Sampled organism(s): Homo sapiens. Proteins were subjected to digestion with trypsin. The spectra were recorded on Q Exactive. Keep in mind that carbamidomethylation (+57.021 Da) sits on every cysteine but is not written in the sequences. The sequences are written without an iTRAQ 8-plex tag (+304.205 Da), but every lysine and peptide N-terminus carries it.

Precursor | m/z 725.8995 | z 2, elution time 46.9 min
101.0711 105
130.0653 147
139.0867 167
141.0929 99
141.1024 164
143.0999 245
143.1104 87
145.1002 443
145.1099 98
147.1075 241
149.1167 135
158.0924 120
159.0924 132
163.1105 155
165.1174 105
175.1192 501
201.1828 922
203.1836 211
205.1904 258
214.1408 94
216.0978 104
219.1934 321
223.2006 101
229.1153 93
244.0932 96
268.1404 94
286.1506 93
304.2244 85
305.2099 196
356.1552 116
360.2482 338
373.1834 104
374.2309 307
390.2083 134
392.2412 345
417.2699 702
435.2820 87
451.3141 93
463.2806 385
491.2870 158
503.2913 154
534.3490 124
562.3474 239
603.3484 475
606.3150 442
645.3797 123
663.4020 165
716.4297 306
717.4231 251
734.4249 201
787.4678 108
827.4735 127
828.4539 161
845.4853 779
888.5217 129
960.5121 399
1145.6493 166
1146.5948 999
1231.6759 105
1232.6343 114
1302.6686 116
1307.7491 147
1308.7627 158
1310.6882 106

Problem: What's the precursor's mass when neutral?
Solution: The calculation (m/z − 1.00728) × 2 returns 1449.784 Da.

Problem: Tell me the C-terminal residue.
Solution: Arginine, R.

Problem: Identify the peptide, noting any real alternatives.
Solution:
* WDQLTLSQR, 0.99

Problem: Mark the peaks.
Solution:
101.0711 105 immonium Q
130.0653 147 ?
139.0867 167 ?
141.0929 99 ?
141.1024 164 ?
143.0999 245 ?
143.1104 87 ?
145.1002 443 ?
145.1099 98 ?
147.1075 241 ?
149.1167 135 ?
158.0924 120 y_1-NH3
159.0924 132 immonium W
163.1105 155 ?
165.1174 105 ?
175.1192 501 y_1
201.1828 922 ?
203.1836 211 ?
205.1904 258 ?
214.1408 94 ?
216.0978 104 ?
219.1934 321 ?
223.2006 101 ?
229.1153 93 ?
244.0932 96 ?
268.1404 94 ?
286.1506 93 y_2-NH3
304.2244 85 ?
305.2099 196 whole tag
356.1552 116 ?
360.2482 338 ?
373.1834 104 y_3-NH3
374.2309 307 ?
390.2083 134 y_3
392.2412 345 ?
417.2699 702 ?
435.2820 87 ?
451.3141 93 ?
463.2806 385 ?
491.2870 158 b_1
503.2913 154 y_4
534.3490 124 ?
562.3474 239 ?
603.3484 475 ?
606.3150 442 b_2
645.3797 123 ?
663.4020 165 ?
716.4297 306 ?
717.4231 251 y_6
734.4249 201 ?
787.4678 108 ?
827.4735 127 y_7-H2O
828.4539 161 y_7-NH3
845.4853 779 y_7
888.5217 129 ?
960.5121 399 y_8
1145.6493 166 ?
1146.5948 999 ?
1231.6759 105 ?
1232.6343 114 ?
1302.6686 116 ?
1307.7491 147 ?
1308.7627 158 ?
1310.6882 106 ?

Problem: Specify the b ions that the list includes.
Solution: b1 and b2.